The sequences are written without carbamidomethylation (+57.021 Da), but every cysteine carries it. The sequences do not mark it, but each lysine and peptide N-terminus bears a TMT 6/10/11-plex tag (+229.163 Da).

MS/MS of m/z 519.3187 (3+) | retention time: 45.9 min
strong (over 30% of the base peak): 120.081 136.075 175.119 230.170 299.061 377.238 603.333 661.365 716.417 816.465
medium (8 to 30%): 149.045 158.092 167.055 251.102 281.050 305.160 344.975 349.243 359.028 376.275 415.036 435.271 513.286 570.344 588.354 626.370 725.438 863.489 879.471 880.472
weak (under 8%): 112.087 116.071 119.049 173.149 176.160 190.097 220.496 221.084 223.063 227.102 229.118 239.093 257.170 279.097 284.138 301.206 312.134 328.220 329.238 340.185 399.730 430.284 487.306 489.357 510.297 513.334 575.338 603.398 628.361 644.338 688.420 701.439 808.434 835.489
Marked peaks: 376.275: y1, 489.357: y2, 603.398: y3, 301.206: b1, 513.286: b3, 626.370: b4, 725.438: b5, 513.334: y7-H2O(2+), 230.170: cleaved tag
Leading candidate: APDIVLDNLK
P(correct): 90%
Mods: only the fixed ones
Theoretical neutral mass: 1554.9387 Da
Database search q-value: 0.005
Measured neutral mass: 1554.934 Da
Residues whose order the peaks leave open: P2-D3, L6-D7

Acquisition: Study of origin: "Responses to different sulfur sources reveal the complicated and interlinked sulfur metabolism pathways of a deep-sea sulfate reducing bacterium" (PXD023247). In terms of species, the sample is from Oceanidesulfovibrio marinus. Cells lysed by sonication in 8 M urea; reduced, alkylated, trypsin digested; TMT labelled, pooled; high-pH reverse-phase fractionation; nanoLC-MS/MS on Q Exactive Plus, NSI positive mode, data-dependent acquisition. The sample: run type: fraction series; strain: CS1; material: cells. Enzymatic digestion was performed using trypsin. The instrument in this experiment was Q Exactive Plus; ions were fragmented by HCD.